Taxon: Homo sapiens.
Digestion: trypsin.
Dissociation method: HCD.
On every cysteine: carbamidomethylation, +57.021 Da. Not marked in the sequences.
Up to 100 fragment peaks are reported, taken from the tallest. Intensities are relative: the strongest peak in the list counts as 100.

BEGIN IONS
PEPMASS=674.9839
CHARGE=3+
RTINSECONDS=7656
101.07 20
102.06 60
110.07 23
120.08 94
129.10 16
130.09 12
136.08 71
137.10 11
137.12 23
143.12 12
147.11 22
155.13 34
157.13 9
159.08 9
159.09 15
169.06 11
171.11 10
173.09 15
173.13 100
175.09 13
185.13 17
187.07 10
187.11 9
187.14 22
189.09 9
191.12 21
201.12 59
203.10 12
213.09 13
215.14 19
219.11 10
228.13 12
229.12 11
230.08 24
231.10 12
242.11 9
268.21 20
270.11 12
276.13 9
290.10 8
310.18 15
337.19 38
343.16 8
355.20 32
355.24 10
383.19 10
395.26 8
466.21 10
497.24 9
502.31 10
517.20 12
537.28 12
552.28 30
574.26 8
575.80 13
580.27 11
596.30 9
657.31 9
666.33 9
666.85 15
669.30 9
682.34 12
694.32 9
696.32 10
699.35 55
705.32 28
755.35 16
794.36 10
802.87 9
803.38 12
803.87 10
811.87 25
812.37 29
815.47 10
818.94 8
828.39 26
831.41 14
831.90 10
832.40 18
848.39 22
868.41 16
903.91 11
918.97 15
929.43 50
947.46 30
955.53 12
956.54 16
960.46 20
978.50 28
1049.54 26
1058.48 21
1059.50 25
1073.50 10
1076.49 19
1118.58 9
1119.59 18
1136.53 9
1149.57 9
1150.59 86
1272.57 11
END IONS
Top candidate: EGTINVHDVETQ[+0.9840]FNQYK
Certainty: secure, 99%
Mods: deamidation on Q12; Elemental formula: C88H131N23O32; Calculated mass: 2021.9330 Da; Precursor mass error: -1.6 ppm; Protein: Mucin-1 (MUC1, P15941); Position in protein: 1109-1125; Protein's organism: Homo sapiens; Neutral mass: 2021.930 Da
Marked peaks: [(101.07, "imm. Q"), (102.06, "a1"), (110.07, "imm. H"), (120.08, "imm. F"), (129.10, "y1-H2O"), (130.09, "y1-NH3"), (136.08, "imm. Y"), (147.11, "y1"), (159.08, "a2"), (169.06, "b2-H2O"), (187.07, "b2"), (270.11, "b3-H2O"), (310.18, "y2"), (383.19, "b4-H2O"), (466.21, "int(NVHD)"), (497.24, "b5-H2O"), (552.28, "y4"), (596.30, "b6-H2O"), (669.30, "p-NH3³⁺"), (696.32, "y11-H2O²⁺"), (699.35, "y5"), (705.32, "y11²⁺"), (802.87, "y13-H2O²⁺"), (803.38, "y13-H2O²⁺ 13C"), (811.87, "y13²⁺"), (812.37, "y13²⁺ 13C"), (828.39, "y6"), (848.39, "b8-H2O"), (868.41, "y14²⁺"), (929.43, "y7"), (947.46, "y16²⁺"), (1058.48, "y8"), (1076.49, "b10-H2O"), (1272.57, "y10")]